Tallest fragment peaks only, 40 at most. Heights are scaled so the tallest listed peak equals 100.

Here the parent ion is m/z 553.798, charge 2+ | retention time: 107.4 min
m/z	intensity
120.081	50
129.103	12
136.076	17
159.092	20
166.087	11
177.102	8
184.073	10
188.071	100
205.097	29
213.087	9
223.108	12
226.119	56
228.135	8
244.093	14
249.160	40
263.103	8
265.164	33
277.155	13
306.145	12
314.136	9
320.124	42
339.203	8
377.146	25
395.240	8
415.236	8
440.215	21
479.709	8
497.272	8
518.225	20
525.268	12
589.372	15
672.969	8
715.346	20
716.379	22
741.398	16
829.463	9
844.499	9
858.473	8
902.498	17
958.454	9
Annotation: y1+ +W 205.097, y2+ +T 306.145, y4+ +PD 518.225, b5+ 589.372, b8+ +PDT 902.498, int(PDT) 314.136, Imm-F 120.081, Imm-W 159.092
Sequence: KFLSLPDTW - 90%
Elemental formula: C54H79N11O14
Calculated monoisotopic mass: 1105.5808 Da
Intensity explained: 23%
Bond coverage: 3 of 8
Observed mass: 1105.581 Da
Residues whose order the peaks leave open: K1-L5, P6-D7

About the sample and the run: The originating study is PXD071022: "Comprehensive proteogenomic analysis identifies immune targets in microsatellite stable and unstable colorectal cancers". Material from Homo sapiens was analysed. These are peptides measured without any protease digest. Mass spectrometer used: Orbitrap Ascend.